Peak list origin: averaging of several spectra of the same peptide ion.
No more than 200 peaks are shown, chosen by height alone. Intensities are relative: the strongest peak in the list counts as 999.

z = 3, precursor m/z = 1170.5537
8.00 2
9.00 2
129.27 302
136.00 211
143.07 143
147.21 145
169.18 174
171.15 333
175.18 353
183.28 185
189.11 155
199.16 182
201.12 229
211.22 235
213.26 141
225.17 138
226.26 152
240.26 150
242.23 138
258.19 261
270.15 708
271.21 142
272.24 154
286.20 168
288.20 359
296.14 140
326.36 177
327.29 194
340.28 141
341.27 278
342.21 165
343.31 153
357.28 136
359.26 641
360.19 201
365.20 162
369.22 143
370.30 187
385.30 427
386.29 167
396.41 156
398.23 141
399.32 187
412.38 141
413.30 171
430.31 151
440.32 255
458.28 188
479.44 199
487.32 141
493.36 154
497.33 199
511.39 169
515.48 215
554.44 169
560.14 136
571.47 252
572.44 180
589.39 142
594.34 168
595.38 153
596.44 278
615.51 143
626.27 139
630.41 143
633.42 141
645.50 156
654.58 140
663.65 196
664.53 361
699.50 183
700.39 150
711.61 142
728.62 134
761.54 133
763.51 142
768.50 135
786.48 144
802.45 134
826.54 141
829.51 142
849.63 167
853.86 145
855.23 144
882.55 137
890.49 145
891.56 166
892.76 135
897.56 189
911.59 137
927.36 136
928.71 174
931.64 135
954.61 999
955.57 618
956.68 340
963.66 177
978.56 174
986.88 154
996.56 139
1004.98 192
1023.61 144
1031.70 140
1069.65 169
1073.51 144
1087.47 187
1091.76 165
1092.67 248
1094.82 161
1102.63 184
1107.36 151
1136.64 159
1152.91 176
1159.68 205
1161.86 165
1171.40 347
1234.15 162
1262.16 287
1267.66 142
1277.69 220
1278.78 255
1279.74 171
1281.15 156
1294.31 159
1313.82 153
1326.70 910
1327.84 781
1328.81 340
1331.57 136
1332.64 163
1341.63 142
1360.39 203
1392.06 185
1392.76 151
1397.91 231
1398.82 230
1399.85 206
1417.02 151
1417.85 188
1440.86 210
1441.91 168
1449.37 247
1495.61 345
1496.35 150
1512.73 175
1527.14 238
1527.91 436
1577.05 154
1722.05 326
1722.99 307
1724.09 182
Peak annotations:
y1	175.18
y3	385.30
y4	571.47
y5	699.50
y7	897.56
y8	954.61
y9	1069.65
y10²⁺	615.51
y11	1326.70
y15	1722.05
y19²⁺	1094.82
b2	189.11
b4	359.26
b5	458.28
b9	786.48
b21²⁺	1092.67
b24²⁺	1278.78
b2-H2O	171.15
b4-H2O	341.27
b5-H2O	440.32
b6-H2O	497.33
b7-H2O	596.44
b9-H2O	768.50
a5	430.31
a6	487.32
b3-H2O or y2-H2O	270.15
b3 or y2	288.20
b4+i	360.19
y8+i	955.57
y11+i	1327.84
y15+i	1722.99
Best candidate: TSVAVGVDGIFM(ox)EVHDDPLNAPC(cam)DGPTQWPLR (0.85); else TSVAVGVDGIFM(ox)EVHDDPLNAPC(cam)DGPTQWLPR (0.10)
Modified residues: oxidation on M12 and carbamidomethylation on C23
Molecular formula: C153H233N41O50S2
Share of listed intensity explained: 33%

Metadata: This sample is of Zea mays origin. Fragmentation technique: HCD. Low-resolution MS/MS; allow 0.5 m/z on fragment masses.